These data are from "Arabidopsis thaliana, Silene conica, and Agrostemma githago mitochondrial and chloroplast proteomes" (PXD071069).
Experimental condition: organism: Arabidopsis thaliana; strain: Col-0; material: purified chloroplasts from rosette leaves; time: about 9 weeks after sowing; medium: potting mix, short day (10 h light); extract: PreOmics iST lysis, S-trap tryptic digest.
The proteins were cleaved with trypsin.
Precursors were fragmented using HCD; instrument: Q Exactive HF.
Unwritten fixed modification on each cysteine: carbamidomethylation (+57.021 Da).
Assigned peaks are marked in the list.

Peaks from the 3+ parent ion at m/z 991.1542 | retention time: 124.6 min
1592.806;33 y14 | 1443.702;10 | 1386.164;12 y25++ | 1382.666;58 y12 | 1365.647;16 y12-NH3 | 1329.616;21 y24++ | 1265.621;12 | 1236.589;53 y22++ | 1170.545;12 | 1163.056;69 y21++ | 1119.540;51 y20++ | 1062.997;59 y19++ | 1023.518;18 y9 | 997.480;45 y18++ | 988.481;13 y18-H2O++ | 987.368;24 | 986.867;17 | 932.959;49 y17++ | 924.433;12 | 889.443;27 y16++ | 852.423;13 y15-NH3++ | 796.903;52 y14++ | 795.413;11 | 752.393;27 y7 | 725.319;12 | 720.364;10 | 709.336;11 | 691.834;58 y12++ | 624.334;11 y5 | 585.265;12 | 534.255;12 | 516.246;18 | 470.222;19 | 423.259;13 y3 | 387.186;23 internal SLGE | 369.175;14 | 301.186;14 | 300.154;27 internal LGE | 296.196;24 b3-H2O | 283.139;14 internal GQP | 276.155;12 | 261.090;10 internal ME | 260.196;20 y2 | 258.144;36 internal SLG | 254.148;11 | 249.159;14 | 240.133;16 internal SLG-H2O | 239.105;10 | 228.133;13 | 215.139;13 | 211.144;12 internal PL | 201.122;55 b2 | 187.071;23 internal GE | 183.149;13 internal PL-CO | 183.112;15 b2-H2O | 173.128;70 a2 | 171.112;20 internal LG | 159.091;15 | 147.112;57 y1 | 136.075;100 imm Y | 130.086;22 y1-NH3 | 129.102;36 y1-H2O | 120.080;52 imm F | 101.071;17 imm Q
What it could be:
1) ISLGEFSLMESGQPLPFDRDGASNYLK (confidence 0.99)
PTMs: none
Precursor mass error: -0.9 ppm
Matched intensity: 81%
Order not shown by the fragments: I1-S2, G4-E5, G12-Q13, P14-L15, P16-D18, R19-D20, G21-A22, S23-N24